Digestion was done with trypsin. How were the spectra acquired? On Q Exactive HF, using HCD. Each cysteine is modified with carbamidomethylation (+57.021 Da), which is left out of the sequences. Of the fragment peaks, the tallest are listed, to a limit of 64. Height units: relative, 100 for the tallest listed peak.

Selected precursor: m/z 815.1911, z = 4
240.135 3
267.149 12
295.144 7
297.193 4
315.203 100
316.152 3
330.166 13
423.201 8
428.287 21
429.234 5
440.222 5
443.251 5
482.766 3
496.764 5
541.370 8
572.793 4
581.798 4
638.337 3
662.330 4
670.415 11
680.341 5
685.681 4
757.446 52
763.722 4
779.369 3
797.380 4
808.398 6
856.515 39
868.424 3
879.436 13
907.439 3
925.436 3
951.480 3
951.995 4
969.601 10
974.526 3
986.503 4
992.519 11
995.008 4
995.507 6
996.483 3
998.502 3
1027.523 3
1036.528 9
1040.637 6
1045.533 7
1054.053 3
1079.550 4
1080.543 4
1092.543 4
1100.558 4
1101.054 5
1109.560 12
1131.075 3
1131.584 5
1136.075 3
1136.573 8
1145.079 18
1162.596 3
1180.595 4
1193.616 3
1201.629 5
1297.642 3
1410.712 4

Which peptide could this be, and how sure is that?
FFQKEQALSTLQLEHTSTQALVSELLPAK (firm)

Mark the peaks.
267.149 = a2, 295.144 = b2, 297.193 = y3-18, 315.203 = y3, 316.152 = internal VSE, 330.166 = internal SEL, 423.201 = b3, 428.287 = y4, 429.234 = internal LVSE, 440.222 = b7(2+), 443.251 = internal SELL, 496.764 = b8(2+), 541.370 = y5, 581.798 = b10-18(2+), 638.337 = b11-18(2+), 662.330 = b5-18, 670.415 = y6, 680.341 = b5, 757.446 = y7, 763.722 = b20(3+), 808.398 = b6, 856.515 = y8, 879.436 = b7, 969.601 = y9, 986.503 = b17-17(2+), 992.519 = b8, 995.008 = b17(2+), 995.507 = b17(2+) M+1, 1036.528 = b18-18(2+), 1040.637 = y10, 1045.533 = b18(2+), 1079.550 = b9, 1100.558 = b19-18(2+), 1101.054 = b19-17(2+), 1109.560 = b19(2+), 1136.075 = b20-18(2+), 1136.573 = b20-17(2+), 1145.079 = b20(2+), 1162.596 = b10-18, 1180.595 = b10, 1201.629 = b21(2+)

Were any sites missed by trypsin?
1 found, after K4.

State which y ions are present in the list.
y3, y4, y5, y6, y7, y8, y9 and y10.

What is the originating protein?
Nuclear mitotic apparatus protein 1 (NUMA1, Q14980), residues 1336 to 1364.